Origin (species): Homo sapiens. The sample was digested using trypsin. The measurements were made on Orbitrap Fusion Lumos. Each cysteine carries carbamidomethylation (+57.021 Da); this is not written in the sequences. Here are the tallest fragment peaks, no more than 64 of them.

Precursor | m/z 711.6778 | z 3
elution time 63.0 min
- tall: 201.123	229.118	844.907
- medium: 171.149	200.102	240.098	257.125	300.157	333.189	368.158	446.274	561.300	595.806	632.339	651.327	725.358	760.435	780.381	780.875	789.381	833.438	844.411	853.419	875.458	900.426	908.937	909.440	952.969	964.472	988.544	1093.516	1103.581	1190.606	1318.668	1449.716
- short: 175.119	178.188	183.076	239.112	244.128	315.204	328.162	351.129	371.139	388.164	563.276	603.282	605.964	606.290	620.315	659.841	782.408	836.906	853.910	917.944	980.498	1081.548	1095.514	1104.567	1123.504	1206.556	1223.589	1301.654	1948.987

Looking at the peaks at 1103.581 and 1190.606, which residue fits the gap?
With a residue mass of 87.032, serine (S) matches the gap of 87.025.

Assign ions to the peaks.
175.119 (y1), 200.102 (internal AQ), 201.123 (a2), 229.118 (b2), 244.128 (internal DK), 257.125 (internal QQ), 300.157 (b3), 328.162 (internal AQQ), 333.189 (y3), 388.164 (internal QQM), 446.274 (y4), 561.300 (y5), 595.806 (y11^2+), 632.339 (y6), 651.327 (y12-NH3^2+), 659.841 (y12^2+), 725.358 (y13^2+), 760.435 (y7), 780.381 (y14-H2O^2+), 780.875 (y14-NH3^2+), 789.381 (y14^2+), 844.411 (y15-H2O^2+), 844.907 (y15-NH3^2+), 853.419 (y15^2+), 875.458 (y8), 908.937 (y16-NH3^2+), 909.440 (y16-NH3^2+ 13C), 952.969 (y17^2+), 988.544 (y9), 1103.581 (y10), 1190.606 (y11), 1301.654 (y12-NH3), 1318.668 (y12), 1449.716 (y13)

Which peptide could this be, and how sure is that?
- DLAQQQMQSDLDKADLSAR [0.99]

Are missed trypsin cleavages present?
The count is 1, after K13.

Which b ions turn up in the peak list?
b2 and b3.

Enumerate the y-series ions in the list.
y1, y3, y4, y5, y6, y7, y8, y9, y10, y11, y12, y13, y14, y15 and y17.